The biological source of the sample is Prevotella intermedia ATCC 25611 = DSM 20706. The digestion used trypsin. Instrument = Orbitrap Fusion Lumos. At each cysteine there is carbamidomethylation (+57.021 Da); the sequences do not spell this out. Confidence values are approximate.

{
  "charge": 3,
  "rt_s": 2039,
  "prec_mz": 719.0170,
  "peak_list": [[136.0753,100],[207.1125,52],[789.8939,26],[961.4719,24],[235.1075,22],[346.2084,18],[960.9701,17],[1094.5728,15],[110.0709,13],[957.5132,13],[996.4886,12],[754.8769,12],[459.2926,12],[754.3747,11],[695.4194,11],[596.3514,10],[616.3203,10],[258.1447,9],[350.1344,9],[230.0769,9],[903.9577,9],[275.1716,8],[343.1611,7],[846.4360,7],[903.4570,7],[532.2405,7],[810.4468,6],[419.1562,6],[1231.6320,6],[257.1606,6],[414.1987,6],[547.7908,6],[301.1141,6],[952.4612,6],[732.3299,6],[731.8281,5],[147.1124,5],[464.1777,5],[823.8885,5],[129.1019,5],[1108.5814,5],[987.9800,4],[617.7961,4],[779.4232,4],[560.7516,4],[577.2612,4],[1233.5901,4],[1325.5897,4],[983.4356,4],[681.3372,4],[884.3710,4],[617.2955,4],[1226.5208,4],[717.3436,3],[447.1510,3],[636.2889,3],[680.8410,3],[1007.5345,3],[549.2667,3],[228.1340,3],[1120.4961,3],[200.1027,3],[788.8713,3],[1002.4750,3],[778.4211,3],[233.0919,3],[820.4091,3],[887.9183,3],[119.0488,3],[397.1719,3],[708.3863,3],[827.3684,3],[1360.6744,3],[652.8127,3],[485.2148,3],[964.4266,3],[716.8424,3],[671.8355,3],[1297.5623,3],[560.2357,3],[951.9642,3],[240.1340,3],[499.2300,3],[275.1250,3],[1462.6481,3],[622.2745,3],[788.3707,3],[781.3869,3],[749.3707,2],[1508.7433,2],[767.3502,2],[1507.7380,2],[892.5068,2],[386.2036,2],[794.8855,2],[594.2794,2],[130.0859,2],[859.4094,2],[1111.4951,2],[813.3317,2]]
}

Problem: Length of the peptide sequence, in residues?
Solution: The peptide is 18 residues long.

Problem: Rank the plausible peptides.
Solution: YADNLAFEHHFDVHLAQK [0.99]

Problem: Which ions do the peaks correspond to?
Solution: y1 = 147.11; y2 = 275.17; y3 = 346.21; y4 = 459.29; y5 = 596.35; y6 = 695.42; y7 = 810.45; y8 = 957.51; y9 = 1094.57; y9++ = 547.79; y10 = 1231.63; y10++ = 616.32; y11 = 1360.67; y11++ = 680.84; y12 = 1507.74; y12++ = 754.37; y13++ = 789.89; y14++ = 846.44; y15++ = 903.46; y16++ = 960.97; y17++ = 996.49; b2 = 235.11; b3 = 350.13; b4 = 464.18; b5 = 577.26; y1-H2O = 129.10; y1-NH3 = 130.09; y2-H2O = 257.16; y2-NH3 = 258.14; y11-H2O++ = 671.84; y13-NH3++ = 781.39; y16-H2O++ = 951.96; y16-NH3++ = 952.46; y17-NH3++ = 987.98; b4-NH3 = 447.15; b5-NH3 = 560.24; a2 = 207.11; a5 = 549.27; internal-AQ = 200.10; internal-NL = 228.13; internal-DN = 230.08; internal-HH = 275.13; internal-ADN = 301.11; internal-DNL = 343.16; internal-ADNL = 414.20; internal-AFEH = 485.21; internal-HFDV = 499.23; immonium H = 110.07; immonium Y = 136.08; y11++ isotope = 681.34; y12++ isotope = 754.88; y15++ isotope = 903.96; y16++ isotope = 961.47; y12 isotope = 1508.74

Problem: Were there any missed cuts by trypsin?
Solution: Count: 0.